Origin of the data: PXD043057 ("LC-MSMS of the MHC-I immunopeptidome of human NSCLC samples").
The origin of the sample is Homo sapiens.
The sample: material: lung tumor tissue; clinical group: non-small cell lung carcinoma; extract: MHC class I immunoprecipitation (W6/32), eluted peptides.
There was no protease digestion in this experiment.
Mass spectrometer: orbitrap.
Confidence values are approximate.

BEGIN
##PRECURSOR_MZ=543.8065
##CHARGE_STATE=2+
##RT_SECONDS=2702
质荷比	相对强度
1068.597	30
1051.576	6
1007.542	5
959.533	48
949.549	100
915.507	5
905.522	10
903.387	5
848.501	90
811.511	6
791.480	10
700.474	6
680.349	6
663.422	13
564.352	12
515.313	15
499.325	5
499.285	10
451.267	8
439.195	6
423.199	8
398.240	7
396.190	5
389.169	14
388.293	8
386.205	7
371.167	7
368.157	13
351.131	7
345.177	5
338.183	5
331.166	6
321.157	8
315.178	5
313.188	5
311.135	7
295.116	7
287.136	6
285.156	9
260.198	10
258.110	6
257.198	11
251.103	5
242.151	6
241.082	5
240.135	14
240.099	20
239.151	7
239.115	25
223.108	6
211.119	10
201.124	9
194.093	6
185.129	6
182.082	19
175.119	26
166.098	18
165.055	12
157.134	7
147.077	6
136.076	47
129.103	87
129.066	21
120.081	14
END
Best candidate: HTGQVIIYR (confidence 0.99)
Molecular formula: C49H79N15O13
Theoretical neutral mass: 1085.5982 Da
Mass error: +0.2 ppm
Matched intensity: 41%
Bond coverage: 8 of 8
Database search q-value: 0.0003
Source protein: Integrin alpha-1 (ITGA1, P56199)
Residues: 461-469
Taxon: Homo sapiens
Neutral mass: 1085.598 Da
Residues whose order the peaks leave open: none
Marked peaks: {"y1": 175.119, "y2": 338.183, "y3": 451.267, "y4": 564.352, "y5": 663.422, "y6": 791.480, "y7": 848.501, "y8": 949.549, "b2": 239.115, "y2-NH3": 321.157, "a2": 211.119, "int. GQV": 285.156, "int. TGQ": 287.136, "int. TGQV": 386.205, "int. GQVI": 398.240, "imm Y": 136.076}